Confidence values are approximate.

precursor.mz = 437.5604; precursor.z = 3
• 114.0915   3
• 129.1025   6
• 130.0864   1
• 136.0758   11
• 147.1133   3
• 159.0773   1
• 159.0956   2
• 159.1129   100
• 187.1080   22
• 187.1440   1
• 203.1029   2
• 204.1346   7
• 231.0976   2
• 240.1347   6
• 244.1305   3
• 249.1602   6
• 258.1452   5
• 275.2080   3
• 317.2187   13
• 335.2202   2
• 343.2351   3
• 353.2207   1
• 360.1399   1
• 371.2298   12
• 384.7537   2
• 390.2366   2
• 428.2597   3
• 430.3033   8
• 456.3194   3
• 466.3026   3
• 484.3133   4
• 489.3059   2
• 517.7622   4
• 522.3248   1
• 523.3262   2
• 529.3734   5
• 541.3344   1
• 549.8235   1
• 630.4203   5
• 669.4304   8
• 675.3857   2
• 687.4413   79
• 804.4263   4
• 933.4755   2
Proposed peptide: YITEEWVDKK
Estimated confidence: near certain, 99%
Other contenders: none close
Mods: none
Chemical formula: C61H91N13O19
Calculated mass: 1309.6554 Da
Error: +3.0 ppm
Explained intensity: 19%
Organism: Methanococcus maripaludis
Neutral mass: 1309.659 Da
Stretches of unproven order: Y1-I2
Fragment matches: 129.1025 (y1-H2O), 130.0864 (y1-NH3), 136.0758 (imm. Y), 147.1133 (y1), 187.1080 (y3-NH3(2+)), 249.1602 (a2), 275.2080 (y2), 390.2366 (y3), 489.3059 (y4), 517.7622 (y8(2+)), 675.3857 (y5), 804.4263 (y6), 933.4755 (y7)
Probably mixed in: SVGTVILGK (2+), giving 204.1346 (y2), 244.1305 (b3), 317.2187 (y3), 430.3033 (y4), 529.3734 (y5), 630.4203 (y6), 687.4413 (y7)

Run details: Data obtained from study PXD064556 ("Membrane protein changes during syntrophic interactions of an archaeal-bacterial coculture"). Species in the dataset: Nitratidesulfovibrio vulgaris str. Hildenborough and Methanococcus maripaludis S2. Sample conditions: treatment: monoculture; material: whole cells; medium: CCMA medium, anaerobic, 37 °C; time: stationary phase. Enzyme: trypsin. Recorded with HCD fragmentation (instrument: Orbitrap Exploris 480).